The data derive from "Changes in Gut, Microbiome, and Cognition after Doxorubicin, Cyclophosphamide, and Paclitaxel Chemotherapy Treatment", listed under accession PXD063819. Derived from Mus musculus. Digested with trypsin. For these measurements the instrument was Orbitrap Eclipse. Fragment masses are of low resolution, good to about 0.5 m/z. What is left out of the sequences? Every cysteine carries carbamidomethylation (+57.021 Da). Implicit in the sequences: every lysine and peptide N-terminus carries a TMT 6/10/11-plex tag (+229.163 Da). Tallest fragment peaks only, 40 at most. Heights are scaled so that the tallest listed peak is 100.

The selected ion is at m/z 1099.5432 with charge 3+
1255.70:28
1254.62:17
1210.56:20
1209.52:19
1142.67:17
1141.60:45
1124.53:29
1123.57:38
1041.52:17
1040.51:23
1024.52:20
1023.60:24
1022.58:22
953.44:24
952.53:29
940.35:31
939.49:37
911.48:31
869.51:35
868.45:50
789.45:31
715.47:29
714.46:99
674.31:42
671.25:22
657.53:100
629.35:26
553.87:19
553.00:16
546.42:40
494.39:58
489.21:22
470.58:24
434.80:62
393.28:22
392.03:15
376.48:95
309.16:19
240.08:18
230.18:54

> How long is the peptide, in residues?
The peptide is 27 residues long.

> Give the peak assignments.
376.48 y1+ +K, 546.42 y3+ +GI, 674.31 y4+ +Q, 789.45 y5+ +D, 952.53 y6+ +Y, 1023.60 y7+ +A, 393.28 b1+ +Y, 494.39 b2+ +T, 714.46 b4+ +YG, 868.45 b6+ +PG, 434.80 b6++, 939.49 b7+ +A, 1040.51 b8+ +T, 1141.60 b9+ +T, 1123.57 b9-H2O+, 629.35 a3+, 911.48 a7+, 1254.62 b10+ or b22++, 715.47 b4+ isotope, 869.51 b6+ isotope, 1041.52 b8+ isotope, 1124.53 b9-H2O+ isotope, 1142.67 b9+ isotope

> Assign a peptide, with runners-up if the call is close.
YTYGPGATTIYPAAGGSDDWAYDQGIK, firm, 99%